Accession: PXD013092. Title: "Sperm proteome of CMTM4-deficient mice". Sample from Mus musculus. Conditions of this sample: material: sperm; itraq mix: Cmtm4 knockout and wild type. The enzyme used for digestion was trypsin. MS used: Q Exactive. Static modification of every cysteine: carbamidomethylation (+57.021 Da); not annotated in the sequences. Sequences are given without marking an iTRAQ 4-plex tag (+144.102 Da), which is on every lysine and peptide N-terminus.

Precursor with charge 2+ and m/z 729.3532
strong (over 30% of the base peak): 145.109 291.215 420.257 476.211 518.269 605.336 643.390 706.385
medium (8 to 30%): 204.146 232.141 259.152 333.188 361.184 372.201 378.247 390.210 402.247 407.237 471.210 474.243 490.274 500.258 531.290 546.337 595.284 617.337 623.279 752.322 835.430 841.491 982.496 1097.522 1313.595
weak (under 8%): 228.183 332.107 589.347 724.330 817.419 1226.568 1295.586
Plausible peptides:
- SEDFETGQEK - high
Theoretical neutral mass: 1456.6925 Da
Precursor error: -0.5 ppm
Intensity explained: 56%
Backbone bonds with an ion: 8 of 9
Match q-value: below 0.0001
From protein: DPY30 domain-containing protein 1 (Dydc1, Q9D9T0)
Residues: 101-110
Neutral mass: 1456.692 Da
Residues the ladder does not order: G7-Q8
Assigned peaks:
- 145.109: cleaved tag
- 204.146: a_1+
- 232.141: b_1+
- 291.215: y_1+
- 333.188: a_2+
- 361.184: b_2+
- 402.247: y_2-H2O+
- 420.257: y_2+
- 476.211: b_3+
- 531.290: y_3-NH3+
- 595.284: a_4+
- 605.336: y_4+
- 623.279: b_4+
- 706.385: y_5+
- 724.330: a_5+
- 752.322: b_5+
- 817.419: y_6-H2O+
- 835.430: y_6+
- 982.496: y_7+
- 1097.522: y_8+
- 1226.568: y_9+